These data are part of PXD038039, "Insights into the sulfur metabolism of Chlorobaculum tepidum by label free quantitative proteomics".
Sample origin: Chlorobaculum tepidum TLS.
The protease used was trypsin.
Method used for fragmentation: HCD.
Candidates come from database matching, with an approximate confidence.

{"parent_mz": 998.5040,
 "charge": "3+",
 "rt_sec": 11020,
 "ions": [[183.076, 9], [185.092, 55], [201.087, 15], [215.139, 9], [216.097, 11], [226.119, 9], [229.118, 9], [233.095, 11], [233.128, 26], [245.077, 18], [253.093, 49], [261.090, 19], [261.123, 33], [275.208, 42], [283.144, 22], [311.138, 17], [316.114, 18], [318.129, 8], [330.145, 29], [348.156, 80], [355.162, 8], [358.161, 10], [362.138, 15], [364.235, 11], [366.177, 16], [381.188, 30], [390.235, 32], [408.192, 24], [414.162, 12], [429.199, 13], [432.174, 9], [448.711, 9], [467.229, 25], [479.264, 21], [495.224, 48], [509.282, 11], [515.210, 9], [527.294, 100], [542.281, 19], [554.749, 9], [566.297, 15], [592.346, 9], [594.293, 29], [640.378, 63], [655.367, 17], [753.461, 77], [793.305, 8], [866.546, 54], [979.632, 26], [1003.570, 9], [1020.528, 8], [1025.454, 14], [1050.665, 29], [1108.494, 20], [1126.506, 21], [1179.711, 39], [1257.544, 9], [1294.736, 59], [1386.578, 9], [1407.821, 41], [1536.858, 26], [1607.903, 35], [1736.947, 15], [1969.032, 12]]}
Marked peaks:
275.208  y2+ +KK
390.235  y3+ +D
527.294  y4+ +H
640.378  y5+ +I
753.461  y6+ +L
866.546  y7+ +I
979.632  y8+ +L
1050.665  y9+ +A
1179.711  y10+ +E
1294.736  y11+ +D
1407.821  y12+ +L
1536.858  y13+ +E
1607.903  y14+ +A
1736.947  y15+ +E
1969.032  y17+ +TM
185.092  b2+ +SP
348.156  b3+ +Y
495.224  b4+ +F
594.293  b5+ +V
1025.454  b9+
1126.506  b10+ +T
1257.544  b11+ +M
1386.578  b12+ +E
509.282  y4-H2O+
330.145  b3-H2O+
1108.494  b10-H2O+
467.229  a4+
566.297  a5+
183.076  int. EA-H2O
201.087  int. EA
216.097  int. TN
229.118  int. LD
233.095  int. TM
233.128  int. PY-CO
245.077  int. DE
253.093  int. HD
261.090  int. ME
261.123  int. PY
283.144  int. YF-CO
311.138  int. YF
316.114  int. DEA
318.129  int. SET
358.161  int. ELD
362.138  int. ETM
364.235  int. LIH
366.177  int. IHD
381.188  int. HDK
408.192  int. PYF
429.199  int. AELD
432.174  int. TNSE
479.264  int. LIHD
Putative IDs:
#1 SPYFVTNSETMEAELDEALILIHDKK - 90%
Mods: none | Calculated monoisotopic mass: 2992.4740 Da | Mass error: +5.4 ppm | Explained intensity: 91% | Bonds covered: 20 of 25 | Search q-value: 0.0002 | Source protein: Chaperonin GroEL (groEL, Q8KF02) | Protein positions: 201-226 | Specificity: one end was not made by the enzyme | Stretches of unproven order: S1-P2, T6-E9